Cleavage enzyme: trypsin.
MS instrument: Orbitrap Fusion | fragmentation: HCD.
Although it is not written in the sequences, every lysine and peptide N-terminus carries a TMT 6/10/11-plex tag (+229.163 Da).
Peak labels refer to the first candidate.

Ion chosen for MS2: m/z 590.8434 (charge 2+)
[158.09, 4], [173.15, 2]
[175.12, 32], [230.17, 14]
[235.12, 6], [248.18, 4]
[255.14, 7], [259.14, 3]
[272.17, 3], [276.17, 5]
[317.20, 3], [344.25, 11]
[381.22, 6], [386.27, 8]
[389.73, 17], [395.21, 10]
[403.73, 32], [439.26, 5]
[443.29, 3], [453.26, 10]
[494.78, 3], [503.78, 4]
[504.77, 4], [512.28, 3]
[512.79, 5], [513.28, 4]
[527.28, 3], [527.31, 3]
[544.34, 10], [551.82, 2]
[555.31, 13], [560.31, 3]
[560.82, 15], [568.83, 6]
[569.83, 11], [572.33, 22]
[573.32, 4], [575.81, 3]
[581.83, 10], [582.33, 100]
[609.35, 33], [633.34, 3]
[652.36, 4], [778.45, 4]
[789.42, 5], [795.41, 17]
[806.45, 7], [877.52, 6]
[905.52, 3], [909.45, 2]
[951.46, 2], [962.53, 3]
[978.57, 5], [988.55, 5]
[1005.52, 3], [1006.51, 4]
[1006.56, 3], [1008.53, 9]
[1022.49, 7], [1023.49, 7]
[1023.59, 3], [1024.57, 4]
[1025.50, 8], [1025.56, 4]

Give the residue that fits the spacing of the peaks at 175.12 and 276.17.
Here the gap is 101.05, a match for threonine (T) with its residue mass of 101.05.

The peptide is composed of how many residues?
It has 8 residues.

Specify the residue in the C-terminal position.
R = arginine.

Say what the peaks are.
y(1)-NH3	158.09
y(1)	175.12
tag ion	230.17
PH internal	235.12
y(2)-NH3	259.14
y(2)	276.17
b(1)	386.27
b(5)-NH3²⁺	395.21
b(5)²⁺	403.73
b(2)	443.29
b(6)²⁺	453.26
b(7)-H2O²⁺	494.78
b(7)²⁺	503.78
a(3)	544.34
b(3)-NH3	555.31
b(3)	572.33
precursor-H2O²⁺	581.83
precursor-NH3²⁺	582.33
y(5)	609.35
b(4)-NH3	652.36
a(5)	778.45
b(5)-NH3	789.42
y(7)	795.41
b(5)	806.45
a(6)	877.52
b(6)	905.52
a(7)	978.57
b(7)-H2O	988.55
b(7)	1006.56

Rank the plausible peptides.
RGEPHVTR - 90%

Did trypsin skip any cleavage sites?
1, after R1.

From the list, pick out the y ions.
y1, y2, y5 and y7.